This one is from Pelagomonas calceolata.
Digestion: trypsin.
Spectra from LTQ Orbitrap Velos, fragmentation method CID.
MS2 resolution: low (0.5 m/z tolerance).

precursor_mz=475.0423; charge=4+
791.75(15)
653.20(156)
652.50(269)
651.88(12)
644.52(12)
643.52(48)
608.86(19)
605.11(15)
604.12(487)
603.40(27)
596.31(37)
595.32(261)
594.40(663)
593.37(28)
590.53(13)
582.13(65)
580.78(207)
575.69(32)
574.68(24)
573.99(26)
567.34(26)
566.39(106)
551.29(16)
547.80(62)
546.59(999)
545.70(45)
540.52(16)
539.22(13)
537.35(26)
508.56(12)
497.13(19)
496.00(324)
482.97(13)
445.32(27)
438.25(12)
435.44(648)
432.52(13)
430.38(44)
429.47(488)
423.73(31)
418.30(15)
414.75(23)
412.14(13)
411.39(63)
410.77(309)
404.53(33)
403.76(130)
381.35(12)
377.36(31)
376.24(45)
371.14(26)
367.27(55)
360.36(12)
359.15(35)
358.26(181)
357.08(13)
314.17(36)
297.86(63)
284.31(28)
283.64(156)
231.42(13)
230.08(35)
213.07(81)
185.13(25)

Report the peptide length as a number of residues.
Its length is 11 residues.

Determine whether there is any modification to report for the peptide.
Yes, modified as follows: a TMT 6/10/11-plex tag on the N-terminus, a TMT 6/10/11-plex tag on K10 and a TMT 6/10/11-plex tag on K11.

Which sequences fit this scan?
[TMT6plex]-QVHPDTGISK[TMT6plex]K[TMT6plex] (0.99)

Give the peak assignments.
358.26: b1
359.15: b1 iso1
376.24: y1
403.76: b5++
410.77: y3++
429.47: a2
435.44: y8+++
496.00: y5++
546.59: y6++
566.39: a3
594.40: b3
595.32: b3 iso1
604.12: y7++
652.50: y8++

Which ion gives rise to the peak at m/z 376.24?
The ion observed at m/z 376.24 is y1. It represents the last residue (K), charge 1+.

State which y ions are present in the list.
y1, y3, y5, y6, y7 and y8.

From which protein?
Histone H2B (PECAL_1P13530, A0A8J2WQN5), residues 39 to 49; number of other genes with the same peptide: 1.